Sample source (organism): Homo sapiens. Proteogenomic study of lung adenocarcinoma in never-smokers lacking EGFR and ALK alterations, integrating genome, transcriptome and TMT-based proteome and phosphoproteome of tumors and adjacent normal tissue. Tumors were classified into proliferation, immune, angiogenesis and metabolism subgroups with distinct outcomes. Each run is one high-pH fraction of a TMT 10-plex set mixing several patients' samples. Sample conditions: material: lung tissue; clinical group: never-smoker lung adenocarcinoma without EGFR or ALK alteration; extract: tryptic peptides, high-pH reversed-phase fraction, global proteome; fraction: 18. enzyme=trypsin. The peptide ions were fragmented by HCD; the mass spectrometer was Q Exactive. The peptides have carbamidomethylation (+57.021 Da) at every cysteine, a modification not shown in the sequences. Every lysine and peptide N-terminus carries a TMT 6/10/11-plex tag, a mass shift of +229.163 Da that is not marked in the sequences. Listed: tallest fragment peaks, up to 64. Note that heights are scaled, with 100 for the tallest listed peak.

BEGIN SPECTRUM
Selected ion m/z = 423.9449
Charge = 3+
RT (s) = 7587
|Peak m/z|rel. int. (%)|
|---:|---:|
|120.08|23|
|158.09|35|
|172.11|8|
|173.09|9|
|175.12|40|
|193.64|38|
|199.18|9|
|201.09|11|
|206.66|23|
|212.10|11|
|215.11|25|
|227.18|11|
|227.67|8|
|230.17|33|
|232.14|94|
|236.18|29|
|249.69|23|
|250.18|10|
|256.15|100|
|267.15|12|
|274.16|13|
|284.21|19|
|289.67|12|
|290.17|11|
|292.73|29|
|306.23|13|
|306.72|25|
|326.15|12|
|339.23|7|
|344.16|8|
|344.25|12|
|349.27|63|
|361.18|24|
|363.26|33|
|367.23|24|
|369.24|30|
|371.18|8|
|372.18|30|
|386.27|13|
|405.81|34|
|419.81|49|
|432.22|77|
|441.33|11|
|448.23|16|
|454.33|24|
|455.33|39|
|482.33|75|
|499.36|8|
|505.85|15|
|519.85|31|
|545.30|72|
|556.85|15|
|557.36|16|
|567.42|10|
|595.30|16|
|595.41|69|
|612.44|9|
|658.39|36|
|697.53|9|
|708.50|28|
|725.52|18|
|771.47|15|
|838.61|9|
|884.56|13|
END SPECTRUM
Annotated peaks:
y1 +R: 175.12
y2 +G: 232.14
y3 +E: 361.18
y4 +A: 432.22
y5 +L: 545.30
y6 +L: 658.39
y7 +I: 771.47
y8 +I: 884.56
b1 +R: 386.27
b1^2: 193.64
b2 +I: 499.36
b2^2: 250.18
b3 +I: 612.44
b3^2: 306.72
b4 +L: 725.52
b4^2: 363.26
b5 +L: 838.61
b5^2: 419.81
b6^2 +A: 455.33
b7^2 +E: 519.85
y1-17: 158.09
y2-17: 215.11
y3-17: 344.16
b2-17: 482.33
b3-17: 595.41
b4-17: 708.50
a4: 697.53
internal AE-28: 173.09
internal II-28: 199.18
internal AE: 201.09
internal II: 227.18
whole tag: 230.17
Putative IDs:
- RIILLAEGR, 0.99
Monoisotopic mass: 1268.8131 Da | Explained intensity: 59% | Backbone bonds with an ion: 8 of 8 | From protein: Adenosylhomocysteinase (AHCY, P23526) | Position in protein: 335-343 | Residues whose order the peaks leave open: none